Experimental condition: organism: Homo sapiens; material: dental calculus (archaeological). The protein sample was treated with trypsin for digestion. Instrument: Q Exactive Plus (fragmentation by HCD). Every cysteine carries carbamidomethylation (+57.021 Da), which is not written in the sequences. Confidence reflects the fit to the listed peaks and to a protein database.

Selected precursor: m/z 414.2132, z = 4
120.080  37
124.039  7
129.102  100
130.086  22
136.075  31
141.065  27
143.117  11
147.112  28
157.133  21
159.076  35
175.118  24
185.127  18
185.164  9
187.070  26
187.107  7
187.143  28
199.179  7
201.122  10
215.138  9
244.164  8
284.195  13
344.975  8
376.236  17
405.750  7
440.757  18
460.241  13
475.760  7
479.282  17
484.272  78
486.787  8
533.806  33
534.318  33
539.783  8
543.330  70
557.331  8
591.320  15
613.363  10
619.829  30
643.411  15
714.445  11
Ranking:
#1 GEAGTGDVSEAVRHLR 99%
Modified residues: none
Mass error: +0.4 ppm
Explained intensity: 32%
Cleavages seen: 8 of 15
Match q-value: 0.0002
Order not shown by the fragments: G1-E2, A3-T5, A11-L15
Assignments: 175.118 y1+, 376.236 y6++, 440.757 y7++, 484.272 y8++, 533.806 y9++, 591.320 y10++, 619.829 y11++, 187.070 b2+, 475.760 y8-NH3++, 159.076 a2+